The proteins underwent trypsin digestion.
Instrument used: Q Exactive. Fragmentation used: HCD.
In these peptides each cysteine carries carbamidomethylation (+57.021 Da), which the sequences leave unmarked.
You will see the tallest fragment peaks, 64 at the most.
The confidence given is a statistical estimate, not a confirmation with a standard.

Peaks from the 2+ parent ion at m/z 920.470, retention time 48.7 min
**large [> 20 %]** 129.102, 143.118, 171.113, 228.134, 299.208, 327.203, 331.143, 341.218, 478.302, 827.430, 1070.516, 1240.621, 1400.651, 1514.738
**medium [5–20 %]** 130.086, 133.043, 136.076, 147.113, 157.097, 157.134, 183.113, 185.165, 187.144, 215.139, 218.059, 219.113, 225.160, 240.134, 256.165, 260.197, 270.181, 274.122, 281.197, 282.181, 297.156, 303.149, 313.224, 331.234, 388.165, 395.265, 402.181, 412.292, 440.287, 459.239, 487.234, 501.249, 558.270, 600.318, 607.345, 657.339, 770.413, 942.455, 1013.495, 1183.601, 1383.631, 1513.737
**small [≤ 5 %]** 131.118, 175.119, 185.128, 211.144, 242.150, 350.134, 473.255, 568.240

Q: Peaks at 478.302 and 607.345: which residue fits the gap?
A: The gap amounts to 129.043; the matching residue is glutamate (E) at residue mass 129.043.

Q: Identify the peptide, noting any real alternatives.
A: AVGVICGLGADGYEFALK
Assignment confidence: confident

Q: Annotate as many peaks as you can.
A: 228.134 b3, 299.208 a4, 327.203 b4, 129.102 y1-H2O, 171.113 b2, 1240.621 y12, 1400.651 y13, 143.118 a2, 331.143 internal ICG, 478.302 y4, 1514.738 y14 13C, 1513.737 y14, 270.181 internal GVI, 942.455 y8, 147.113 y1, 331.234 y3, 260.197 y2, 136.076 imm(Y), 607.345 y5, 1183.601 y11, 412.292 a5, 388.165 internal CGLG, 274.122 internal IC, 440.287 b5, 218.059 internal CG, 256.165 internal VGV, 1383.631 y13-NH3, 130.086 y1-NH3, 157.097 internal VG, 133.043 imm(C(cam)), 657.339 b7, 219.113 internal FA, 600.318 b6, 157.134 internal AL-CO, 313.224 y3-H2O, 350.134 internal GYE, 185.128 internal AL, 242.150 internal LGA

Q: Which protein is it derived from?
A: 3-dehydroquinate dehydratase (aroQ, B6ENA0), residues 123 to 140.